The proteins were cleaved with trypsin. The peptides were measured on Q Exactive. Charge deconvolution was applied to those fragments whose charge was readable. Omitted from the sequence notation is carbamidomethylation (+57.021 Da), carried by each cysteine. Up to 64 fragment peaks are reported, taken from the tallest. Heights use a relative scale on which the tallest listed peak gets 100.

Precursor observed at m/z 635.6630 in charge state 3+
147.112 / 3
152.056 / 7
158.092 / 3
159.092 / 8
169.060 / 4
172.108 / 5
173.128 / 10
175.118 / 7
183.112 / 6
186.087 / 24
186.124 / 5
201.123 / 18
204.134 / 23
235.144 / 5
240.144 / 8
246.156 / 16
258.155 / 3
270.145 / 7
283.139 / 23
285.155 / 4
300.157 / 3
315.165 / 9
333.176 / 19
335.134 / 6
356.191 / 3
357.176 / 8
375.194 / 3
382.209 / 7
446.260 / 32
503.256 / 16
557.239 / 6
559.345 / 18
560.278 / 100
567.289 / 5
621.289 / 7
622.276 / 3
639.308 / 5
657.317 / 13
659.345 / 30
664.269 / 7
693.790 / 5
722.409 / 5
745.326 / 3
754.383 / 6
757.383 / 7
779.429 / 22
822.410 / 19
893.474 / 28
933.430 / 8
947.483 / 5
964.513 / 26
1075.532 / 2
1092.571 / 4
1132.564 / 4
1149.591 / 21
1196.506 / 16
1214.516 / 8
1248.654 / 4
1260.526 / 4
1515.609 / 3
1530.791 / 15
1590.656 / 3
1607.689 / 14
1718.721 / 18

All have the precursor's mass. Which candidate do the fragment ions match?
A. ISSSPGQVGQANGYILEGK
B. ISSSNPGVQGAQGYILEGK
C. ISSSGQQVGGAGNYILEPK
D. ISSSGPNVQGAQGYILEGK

Candidate A. Count of matched b and y ions: 16 for A, 10 for B, 5 for C and 10 for D.

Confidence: 0.99
Matched peaks: 147.112 is y(1) | 158.092 is int(GQ-CO) | 173.128 is a(2) | 183.112 is b(2)-H2O | 186.087 is int(GQ) | 186.124 is y(2)-H2O | 201.123 is b(2) | 204.134 is y(2) | 270.145 is b(3)-H2O | 283.139 is int(PGQ) | 285.155 is int(GQV) | 300.157 is int(LEG) | 315.165 is y(3)-H2O | 333.176 is y(3) | 335.134 is int(NGY) | 356.191 is int(VGQA) | 357.176 is b(4)-H2O | 375.194 is b(4) | 382.209 is int(PGQV) | 446.260 is y(4) | 559.345 is y(5) | 567.289 is int(PGQVGQ) | 639.308 is b(7)-H2O | 657.317 is b(7) | 722.409 is y(6) | 757.383 is y(15)-NH3++ | 779.429 is y(7) | 893.474 is y(8) | 947.483 is y(9)-NH3 | 964.513 is y(9) | 1075.532 is y(10)-NH3 | 1092.571 is y(10) | 1132.564 is y(11)-NH3 | 1149.591 is y(11) | 1248.654 is y(12) | 1530.791 is y(15)